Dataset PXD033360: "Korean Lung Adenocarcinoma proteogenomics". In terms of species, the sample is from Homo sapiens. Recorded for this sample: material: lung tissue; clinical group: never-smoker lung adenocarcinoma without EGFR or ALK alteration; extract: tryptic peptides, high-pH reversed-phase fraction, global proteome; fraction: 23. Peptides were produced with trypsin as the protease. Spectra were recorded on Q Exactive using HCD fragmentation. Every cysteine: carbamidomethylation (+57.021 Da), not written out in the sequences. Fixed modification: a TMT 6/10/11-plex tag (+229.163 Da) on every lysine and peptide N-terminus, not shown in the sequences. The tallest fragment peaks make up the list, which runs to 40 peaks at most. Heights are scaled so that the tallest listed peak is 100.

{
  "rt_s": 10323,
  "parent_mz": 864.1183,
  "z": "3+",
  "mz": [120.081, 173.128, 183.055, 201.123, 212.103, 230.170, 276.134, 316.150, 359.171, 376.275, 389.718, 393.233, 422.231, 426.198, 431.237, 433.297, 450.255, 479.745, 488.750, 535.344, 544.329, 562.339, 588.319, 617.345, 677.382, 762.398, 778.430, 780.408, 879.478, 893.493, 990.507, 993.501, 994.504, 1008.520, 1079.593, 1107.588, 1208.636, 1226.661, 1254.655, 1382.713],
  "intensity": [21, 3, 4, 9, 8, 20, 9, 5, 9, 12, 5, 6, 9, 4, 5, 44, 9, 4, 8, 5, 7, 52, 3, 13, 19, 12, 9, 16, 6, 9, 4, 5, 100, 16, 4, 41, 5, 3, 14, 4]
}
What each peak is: 376.28: y1 | 433.30: y2 | 562.34: y3 | 780.41: y4 | 893.49: y5 | 1008.52: y6 | 1208.64: y8 | 393.23: b1 | 450.26: b2 | 677.38: b4 | 778.43: b5 | 879.48: b6 | 994.50: b7 | 1107.59: b8 | 1254.66: b9 | 1382.71: b10 | 544.33: y3-H2O | 762.40: y4-H2O | 990.51: y6-H2O | 535.34: a3 | 1079.59: a8 | 1226.66: a9 | 173.13: TV-CO internal | 201.12: TV internal | 276.13: FQ internal | 316.15: TVD internal | 120.08: Imm-F | 230.17: tag ion
Candidates, best first: {"YGINTTDIFQTVDLW(+31.99)EGK": "90%"}
Modifications: dioxidation on W15; Molecular formula: C112[13C]8H182N24[15N]2O37; Calculated monoisotopic mass: 2589.3368 Da; Error: -1.4 ppm; Share of listed intensity explained: 86%; Organism: Homo sapiens; Order taken from the database: I3-N4, T11-V12